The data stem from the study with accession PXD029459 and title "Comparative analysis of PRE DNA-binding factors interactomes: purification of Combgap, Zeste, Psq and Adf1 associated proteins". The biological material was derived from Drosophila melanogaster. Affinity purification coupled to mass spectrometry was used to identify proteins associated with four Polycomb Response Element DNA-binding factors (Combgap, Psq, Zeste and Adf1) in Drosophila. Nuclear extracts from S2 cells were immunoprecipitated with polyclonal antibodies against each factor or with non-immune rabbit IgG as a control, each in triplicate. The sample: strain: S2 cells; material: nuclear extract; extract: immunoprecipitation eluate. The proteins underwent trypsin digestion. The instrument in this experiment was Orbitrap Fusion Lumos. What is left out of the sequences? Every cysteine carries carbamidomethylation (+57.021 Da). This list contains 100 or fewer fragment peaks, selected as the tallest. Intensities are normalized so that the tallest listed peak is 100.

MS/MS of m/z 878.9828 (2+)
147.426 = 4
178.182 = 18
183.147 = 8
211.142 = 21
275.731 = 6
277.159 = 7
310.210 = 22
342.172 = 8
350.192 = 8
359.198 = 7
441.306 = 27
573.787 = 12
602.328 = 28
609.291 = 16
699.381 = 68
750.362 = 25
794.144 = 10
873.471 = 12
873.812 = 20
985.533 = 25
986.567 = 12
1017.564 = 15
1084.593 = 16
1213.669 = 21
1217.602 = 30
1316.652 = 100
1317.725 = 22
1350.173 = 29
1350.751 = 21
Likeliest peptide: HQEINQPVAEAVPLVL (prob. 90%)
Calculated monoisotopic mass: 1755.9519 Da
Share of listed intensity explained: 34%
Bonds covered: 4 of 15
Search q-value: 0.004
Measured neutral mass: 1755.951 Da
Residues the ladder does not order: H1-Q6, P7-E10, P13-L16
Peak annotations: [(441.31, "y4"), (750.36, "b6"), (573.79, "b10 2+"), (1217.60, "b11 +A"), (609.29, "b11 2+"), (1316.65, "b12 +V")]